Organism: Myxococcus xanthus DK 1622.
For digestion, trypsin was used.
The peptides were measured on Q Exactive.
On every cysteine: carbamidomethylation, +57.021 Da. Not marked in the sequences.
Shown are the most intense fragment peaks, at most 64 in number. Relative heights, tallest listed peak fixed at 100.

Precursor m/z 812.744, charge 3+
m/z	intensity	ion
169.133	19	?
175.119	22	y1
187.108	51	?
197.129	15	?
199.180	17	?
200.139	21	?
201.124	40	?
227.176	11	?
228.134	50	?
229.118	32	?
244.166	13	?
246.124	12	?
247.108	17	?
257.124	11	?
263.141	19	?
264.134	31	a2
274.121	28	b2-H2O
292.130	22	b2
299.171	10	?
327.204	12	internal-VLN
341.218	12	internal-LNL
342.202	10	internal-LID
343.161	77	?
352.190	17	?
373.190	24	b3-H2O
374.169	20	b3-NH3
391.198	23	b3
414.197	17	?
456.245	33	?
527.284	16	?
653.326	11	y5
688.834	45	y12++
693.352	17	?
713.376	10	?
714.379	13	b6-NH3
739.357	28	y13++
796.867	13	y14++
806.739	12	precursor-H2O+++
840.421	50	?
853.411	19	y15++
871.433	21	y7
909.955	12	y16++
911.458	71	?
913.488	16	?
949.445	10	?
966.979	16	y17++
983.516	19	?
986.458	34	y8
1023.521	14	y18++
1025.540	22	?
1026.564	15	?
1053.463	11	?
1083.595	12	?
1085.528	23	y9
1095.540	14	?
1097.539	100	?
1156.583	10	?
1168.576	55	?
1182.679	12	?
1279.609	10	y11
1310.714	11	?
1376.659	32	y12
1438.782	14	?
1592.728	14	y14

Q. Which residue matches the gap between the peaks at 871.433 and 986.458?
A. The gap is 115.025, which matches aspartate (D), residue mass 115.027.

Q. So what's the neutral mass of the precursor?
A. From (m/z − 1.00728) × 3 we get 2435.210 Da.

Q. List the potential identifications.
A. {"QYVLNLIDTPGHVDFAYEVSR": 0.99}
Probable co-eluting peptide: DINLAWAFTTQSTR, 2+, precursor 812.41. Ions: 229.12 is b2, 343.16 is b3, 456.25 is b4, 527.28 is b5, 693.35 is y6, 840.42 is y7, 911.46 is y8, 1097.54 is y9, 1168.58 is y10